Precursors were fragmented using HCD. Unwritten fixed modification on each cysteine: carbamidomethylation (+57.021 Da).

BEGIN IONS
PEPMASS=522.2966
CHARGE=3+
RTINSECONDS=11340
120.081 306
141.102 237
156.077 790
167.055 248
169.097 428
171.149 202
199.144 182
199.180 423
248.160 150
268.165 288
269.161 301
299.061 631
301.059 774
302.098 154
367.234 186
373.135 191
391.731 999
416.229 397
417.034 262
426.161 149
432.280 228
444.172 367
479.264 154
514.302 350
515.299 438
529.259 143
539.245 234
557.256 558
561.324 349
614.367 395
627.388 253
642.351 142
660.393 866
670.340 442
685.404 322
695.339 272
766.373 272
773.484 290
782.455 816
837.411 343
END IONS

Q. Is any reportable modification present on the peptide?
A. No, there is none to report.

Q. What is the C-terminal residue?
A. H, histidine.

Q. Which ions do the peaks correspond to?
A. imm F = 120.081; y1 = 156.077; a2 = 199.180; int. PAV = 268.165; y2 = 269.161; int. DGE = 302.098; int. PAVV = 367.234; int. DGEA = 373.135; y7++ = 391.731; y3 = 416.229; int. PAVVF = 514.302; y4 = 515.299; y5 = 614.367; int. PAVVFL = 627.388; a7 = 642.351; b7 = 670.340; y6 = 685.404; y7 = 782.455

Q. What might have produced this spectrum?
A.
1. LLDGEAALPAVVFLH: 99%

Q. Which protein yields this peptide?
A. sn-1-specific diacylglycerol lipase ABHD11 (ABHD11, Q8NFV4), residues 50 to 64.

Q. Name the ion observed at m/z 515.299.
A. The ion at m/z 515.299 is y4, corresponding to the last 4 residues (VFLH), charge 1+.